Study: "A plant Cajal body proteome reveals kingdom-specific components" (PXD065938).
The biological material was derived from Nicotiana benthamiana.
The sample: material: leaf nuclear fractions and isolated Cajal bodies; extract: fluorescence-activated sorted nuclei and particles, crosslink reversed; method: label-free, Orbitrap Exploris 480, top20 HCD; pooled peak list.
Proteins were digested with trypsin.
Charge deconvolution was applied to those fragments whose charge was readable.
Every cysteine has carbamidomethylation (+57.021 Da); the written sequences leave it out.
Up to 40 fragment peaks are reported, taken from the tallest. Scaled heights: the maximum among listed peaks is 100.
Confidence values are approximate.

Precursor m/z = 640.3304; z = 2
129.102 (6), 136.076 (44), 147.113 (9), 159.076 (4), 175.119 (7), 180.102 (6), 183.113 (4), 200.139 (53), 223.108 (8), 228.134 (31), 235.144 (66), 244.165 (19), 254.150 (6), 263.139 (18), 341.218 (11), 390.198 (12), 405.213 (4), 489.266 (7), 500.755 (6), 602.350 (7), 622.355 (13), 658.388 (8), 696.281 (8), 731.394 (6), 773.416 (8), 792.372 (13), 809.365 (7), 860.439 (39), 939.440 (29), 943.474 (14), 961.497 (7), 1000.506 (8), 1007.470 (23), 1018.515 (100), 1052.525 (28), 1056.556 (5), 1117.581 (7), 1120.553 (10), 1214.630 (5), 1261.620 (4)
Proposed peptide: NIIFSSSTADPK (fairly high, 90%)
Calculated mass: 1278.6456 Da
Matched intensity: 29%
Cleavages seen: 5 of 11
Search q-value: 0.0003
Observed mass: 1278.646 Da
Order taken from the database: N1-I2, S5-D10
Identified fragments:
200.139  a2
228.134  b2
939.440  y9
1052.525  y10
244.165  y2
792.372  y8
341.218  b3
147.113  y1
129.102  y1-H2O